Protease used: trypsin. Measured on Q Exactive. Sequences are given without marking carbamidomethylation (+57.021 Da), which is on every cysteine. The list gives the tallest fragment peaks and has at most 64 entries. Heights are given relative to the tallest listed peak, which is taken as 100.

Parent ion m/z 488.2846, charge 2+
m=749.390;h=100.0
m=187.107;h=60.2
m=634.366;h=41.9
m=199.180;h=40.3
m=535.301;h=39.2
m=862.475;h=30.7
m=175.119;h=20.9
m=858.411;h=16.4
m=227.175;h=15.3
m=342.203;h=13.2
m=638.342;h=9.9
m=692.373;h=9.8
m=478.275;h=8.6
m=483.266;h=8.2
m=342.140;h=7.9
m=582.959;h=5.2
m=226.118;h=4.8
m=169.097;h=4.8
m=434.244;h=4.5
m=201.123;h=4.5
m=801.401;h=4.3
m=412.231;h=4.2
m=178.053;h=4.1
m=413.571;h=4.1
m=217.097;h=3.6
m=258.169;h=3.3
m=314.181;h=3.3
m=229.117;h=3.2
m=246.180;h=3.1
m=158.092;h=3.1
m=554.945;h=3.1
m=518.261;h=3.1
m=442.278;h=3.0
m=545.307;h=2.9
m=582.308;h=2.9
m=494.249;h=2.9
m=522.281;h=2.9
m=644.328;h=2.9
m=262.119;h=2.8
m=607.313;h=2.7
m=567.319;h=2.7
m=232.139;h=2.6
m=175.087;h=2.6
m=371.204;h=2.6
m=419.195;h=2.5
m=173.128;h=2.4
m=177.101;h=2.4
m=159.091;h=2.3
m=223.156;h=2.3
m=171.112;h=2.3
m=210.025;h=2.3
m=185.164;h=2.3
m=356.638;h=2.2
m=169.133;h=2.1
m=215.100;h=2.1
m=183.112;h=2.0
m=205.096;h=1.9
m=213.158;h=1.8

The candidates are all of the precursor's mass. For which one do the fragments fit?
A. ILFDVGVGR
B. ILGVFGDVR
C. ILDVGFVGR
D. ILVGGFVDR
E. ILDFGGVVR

Best fit: C
Matches among the b and y ions: 5 for A, 5 for B, 9 for C, 4 for D and 6 for E.

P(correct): 99%
Annotated peaks: y7 (749.390) | y6 (634.366) | a2 (199.180) | y5 (535.301) | y8 (862.475) | y1 (175.119) | b2 (227.175) | b3 (342.203) | y4 (478.275) | int. LD-CO (201.123) | y3-NH3 (314.181) | int. LD (229.117) | y1-NH3 (158.092) | y2 (232.139) | int. DVGF (419.195) | int. GF-CO (177.101) | int. GF (205.096)